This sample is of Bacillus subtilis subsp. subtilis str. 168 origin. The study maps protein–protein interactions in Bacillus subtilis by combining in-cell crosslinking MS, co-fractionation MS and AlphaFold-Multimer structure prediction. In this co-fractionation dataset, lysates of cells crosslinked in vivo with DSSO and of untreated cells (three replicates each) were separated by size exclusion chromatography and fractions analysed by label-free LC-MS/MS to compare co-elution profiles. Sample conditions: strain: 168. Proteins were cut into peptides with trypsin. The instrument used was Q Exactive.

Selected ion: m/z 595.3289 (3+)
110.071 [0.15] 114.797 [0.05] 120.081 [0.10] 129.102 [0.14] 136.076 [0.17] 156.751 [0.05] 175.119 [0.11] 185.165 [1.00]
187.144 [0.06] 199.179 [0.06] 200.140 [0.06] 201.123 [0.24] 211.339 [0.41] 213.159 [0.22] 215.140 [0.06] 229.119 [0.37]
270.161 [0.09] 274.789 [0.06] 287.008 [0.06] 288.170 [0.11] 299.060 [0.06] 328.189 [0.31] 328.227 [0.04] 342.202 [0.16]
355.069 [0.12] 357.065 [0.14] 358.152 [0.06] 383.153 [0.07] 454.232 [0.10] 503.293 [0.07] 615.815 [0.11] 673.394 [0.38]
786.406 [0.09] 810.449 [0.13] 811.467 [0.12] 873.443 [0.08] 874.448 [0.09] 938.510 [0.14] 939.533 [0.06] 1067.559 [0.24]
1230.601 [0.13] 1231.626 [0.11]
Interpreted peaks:
110.071: immonium H
136.076: immonium Y
175.119: y1
185.165: a2
201.123: IS internal
213.159: b2
229.119: DL internal
328.189: b3
342.202: DLL internal
503.293: y4
615.815: y10 2+
673.394: y6
786.406: y13 2+
810.449: y7
938.510: y8
1067.559: y9
1230.601: y10
Proposed sequence: LVDLLYEQHGIQISR
Assignment confidence: 0.99
Elemental formula: C80H130N22O24
Calculated monoisotopic mass: 1782.9628 Da
Precursor error: +1.1 ppm
Share of listed intensity explained: 63%
Bonds covered: 9 of 14
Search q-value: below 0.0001
Source protein: RNA polymerase sigma-54 factor (sigL, P24219)
Observed mass: 1782.965 Da
Order taken from the database: L1-V2, G10-I11, Q12-S14